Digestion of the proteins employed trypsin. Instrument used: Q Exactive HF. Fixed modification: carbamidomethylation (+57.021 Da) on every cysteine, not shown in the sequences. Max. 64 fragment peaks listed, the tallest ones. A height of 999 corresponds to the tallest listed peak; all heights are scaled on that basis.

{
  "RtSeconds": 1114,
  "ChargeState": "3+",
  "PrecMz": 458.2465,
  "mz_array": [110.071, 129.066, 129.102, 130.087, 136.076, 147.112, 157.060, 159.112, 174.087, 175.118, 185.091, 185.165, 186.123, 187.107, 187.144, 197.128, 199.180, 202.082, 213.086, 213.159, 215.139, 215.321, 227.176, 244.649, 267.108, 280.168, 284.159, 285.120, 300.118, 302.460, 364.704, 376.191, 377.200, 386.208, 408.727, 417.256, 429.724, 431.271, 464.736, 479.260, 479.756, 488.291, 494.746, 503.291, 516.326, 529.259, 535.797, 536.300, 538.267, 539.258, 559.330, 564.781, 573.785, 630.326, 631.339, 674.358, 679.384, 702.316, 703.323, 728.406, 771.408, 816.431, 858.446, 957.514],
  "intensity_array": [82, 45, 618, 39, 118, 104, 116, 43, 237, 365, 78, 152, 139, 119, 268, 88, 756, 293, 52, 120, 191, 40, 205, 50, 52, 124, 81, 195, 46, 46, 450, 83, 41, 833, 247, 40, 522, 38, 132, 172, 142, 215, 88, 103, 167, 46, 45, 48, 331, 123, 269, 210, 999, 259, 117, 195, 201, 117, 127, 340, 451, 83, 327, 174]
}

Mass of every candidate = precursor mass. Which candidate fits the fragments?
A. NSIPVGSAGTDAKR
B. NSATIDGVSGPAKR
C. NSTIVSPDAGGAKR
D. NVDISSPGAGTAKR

NSTIVSPDAGGAKR, option C. Matched b and y ions stand at 2 for A, 2 for B, 15 for C and 2 for D.

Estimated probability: 99%
Matched peaks:
- y8(2+), 386.208
- y9(2+), 429.724
- y8, 771.408
- y1, 175.118
- y9, 858.446
- b2, 202.082
- y6, 559.330
- a2, 174.087
- y5, 488.291
- b3-H2O, 285.120
- y7, 674.358
- y10, 957.514
- y10(2+), 479.260
- y6(2+), 280.168
- int(VSP), 284.159
- y5(2+), 244.649
- y11(2+) M+1, 536.300
- int(SPD), 300.118
- y11(2+), 535.797
- y8-H2O(2+), 377.200
- y4, 431.271